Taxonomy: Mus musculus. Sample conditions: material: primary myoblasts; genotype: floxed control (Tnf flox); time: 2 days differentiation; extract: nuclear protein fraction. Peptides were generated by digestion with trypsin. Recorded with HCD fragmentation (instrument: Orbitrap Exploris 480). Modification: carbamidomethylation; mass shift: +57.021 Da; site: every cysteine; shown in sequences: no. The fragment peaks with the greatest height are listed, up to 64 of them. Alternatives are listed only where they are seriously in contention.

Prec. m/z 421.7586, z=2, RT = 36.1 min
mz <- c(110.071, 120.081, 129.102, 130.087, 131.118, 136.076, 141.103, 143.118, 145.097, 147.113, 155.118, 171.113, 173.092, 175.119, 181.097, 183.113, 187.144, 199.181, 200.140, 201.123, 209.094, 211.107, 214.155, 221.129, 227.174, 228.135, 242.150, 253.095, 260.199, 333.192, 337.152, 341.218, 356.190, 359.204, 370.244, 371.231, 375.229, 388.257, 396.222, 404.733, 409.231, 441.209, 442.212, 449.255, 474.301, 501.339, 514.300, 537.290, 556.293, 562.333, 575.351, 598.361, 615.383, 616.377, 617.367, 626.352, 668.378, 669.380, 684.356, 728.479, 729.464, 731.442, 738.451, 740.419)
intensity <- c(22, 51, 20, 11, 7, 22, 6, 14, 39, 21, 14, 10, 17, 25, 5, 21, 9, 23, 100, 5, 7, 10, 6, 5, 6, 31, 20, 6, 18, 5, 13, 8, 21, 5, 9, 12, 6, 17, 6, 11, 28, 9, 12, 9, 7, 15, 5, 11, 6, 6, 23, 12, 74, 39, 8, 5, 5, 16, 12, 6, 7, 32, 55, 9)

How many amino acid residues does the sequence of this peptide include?
7 residues.

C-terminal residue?
Lysine, written K.

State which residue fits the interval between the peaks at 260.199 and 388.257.
The interval measures 128.058 and matches glutamine (Q), residue mass 128.059.

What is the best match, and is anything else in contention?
{"NLNIQLK": "99%"}

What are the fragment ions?
129.10 = y1-18, 130.09 = y1-17, 147.11 = y1, 200.14 = a2, 211.11 = b2-17, 228.14 = b2, 260.20 = y2, 341.22 = int(LNI), 370.24 = y3-18, 371.23 = y3-17, 388.26 = y3, 501.34 = y4, 598.36 = y5-17, 615.38 = y5, 728.48 = y6

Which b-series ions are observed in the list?
b2.

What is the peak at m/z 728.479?
The ion y6 accounts for m/z 728.479: the last 6 residues (LNIQLK), charge 1+.

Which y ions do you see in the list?
y1, y2, y3, y4, y5 and y6.